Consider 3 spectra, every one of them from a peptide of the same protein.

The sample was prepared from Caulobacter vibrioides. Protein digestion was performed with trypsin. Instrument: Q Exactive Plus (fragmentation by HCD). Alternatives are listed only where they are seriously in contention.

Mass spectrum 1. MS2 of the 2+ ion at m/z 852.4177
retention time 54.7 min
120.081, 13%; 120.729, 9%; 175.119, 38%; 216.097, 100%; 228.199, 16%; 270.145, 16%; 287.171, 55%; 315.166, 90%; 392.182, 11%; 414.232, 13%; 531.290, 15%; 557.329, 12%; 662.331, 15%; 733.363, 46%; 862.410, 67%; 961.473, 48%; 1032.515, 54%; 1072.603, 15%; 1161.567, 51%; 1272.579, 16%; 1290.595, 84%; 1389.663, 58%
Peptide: SGAVVEEAVEAMGGIER
How sure: 99%
Fragment ions: y1+ (175.119) | y5+ (531.290) | y6+ (662.331) | y7+ (733.363) | y8+ (862.410) | y9+ (961.473) | y10+ (1032.515) | y11+ (1161.567) | y12+ (1290.595) | y13+ (1389.663) | b3+ (216.097) | b4+ (315.166) | b5+ (414.232) | y12-H2O+ (1272.579) | a4+ (287.171)

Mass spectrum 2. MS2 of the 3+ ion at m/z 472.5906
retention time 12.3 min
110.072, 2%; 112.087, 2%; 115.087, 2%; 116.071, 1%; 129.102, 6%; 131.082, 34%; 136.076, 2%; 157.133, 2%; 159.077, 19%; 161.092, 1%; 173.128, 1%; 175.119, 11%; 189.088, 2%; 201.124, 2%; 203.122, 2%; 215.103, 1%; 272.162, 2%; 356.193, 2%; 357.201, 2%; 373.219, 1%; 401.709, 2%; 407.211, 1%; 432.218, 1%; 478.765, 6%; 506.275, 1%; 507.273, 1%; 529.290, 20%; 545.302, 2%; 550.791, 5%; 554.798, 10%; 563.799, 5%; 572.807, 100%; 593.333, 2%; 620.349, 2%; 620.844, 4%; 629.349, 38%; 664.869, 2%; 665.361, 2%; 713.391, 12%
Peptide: SAISTSRPATAPTR
How sure: 99%
Fragment ions: y1+ (175.119) | y3+ (373.219) | y5+ (545.302) | y7+ (713.391) | y7++ (357.201) | y9++ (478.765) | y10++ (529.290) | y11++ (572.807) | y12++ (629.349) | y13++ (664.869) | b2+ (159.077) | b3+ (272.162) | y3-NH3+ (356.193) | y11-H2O++ (563.799) | y12-H2O++ (620.349) | a2+ (131.082) | int(ST-CO) (161.092) | int(IS-CO) (173.128) | int(ST) (189.088) | int(IS) (201.124) | int(STSR) (432.218) | R-NH3 immonium (112.087)

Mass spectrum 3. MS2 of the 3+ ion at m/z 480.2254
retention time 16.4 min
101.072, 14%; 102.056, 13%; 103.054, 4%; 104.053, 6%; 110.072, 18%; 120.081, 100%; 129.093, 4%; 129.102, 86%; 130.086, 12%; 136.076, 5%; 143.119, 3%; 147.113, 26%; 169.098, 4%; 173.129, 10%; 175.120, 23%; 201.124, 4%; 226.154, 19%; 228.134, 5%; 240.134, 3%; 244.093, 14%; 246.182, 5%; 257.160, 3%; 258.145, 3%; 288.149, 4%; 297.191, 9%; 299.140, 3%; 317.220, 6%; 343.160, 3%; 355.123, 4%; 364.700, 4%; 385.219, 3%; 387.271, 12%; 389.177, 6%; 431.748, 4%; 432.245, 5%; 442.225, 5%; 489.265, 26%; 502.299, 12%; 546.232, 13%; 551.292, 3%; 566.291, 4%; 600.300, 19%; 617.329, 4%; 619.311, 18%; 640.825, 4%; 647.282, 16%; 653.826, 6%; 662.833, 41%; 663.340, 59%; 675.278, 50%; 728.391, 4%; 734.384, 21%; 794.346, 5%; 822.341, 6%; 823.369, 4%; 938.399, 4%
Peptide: MREEEFQGDAVK
How sure: 99%
Fragment ions: y1+ (147.113) | y2+ (246.182) | y3+ (317.220) | y4+ (432.245) | y5+ (489.265) | y6+ (617.329) | b2+ (288.149) | b4+ (546.232) | b5+ (675.278) | b6+ (822.341) | y1-H2O+ (129.102) | y1-NH3+ (130.086) | y6-NH3+ (600.300) | a5+ (647.282) | a6+ (794.346) | int(GDA) (244.093) | int(GDAV) (343.160) | Q immonium (101.072) | E immonium (102.056) | M immonium (104.053) | F immonium (120.081)

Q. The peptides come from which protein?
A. Methyl-accepting chemotaxis protein (CCNA_02364, A0A0H3CBW6).

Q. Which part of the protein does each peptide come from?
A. MREEEFQGDAVK (449-460), SGAVVEEAVEAMGGIER (549-565), SAISTSRPATAPTR (740-753).

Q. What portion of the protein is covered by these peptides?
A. 43 of its 781 residues (6%).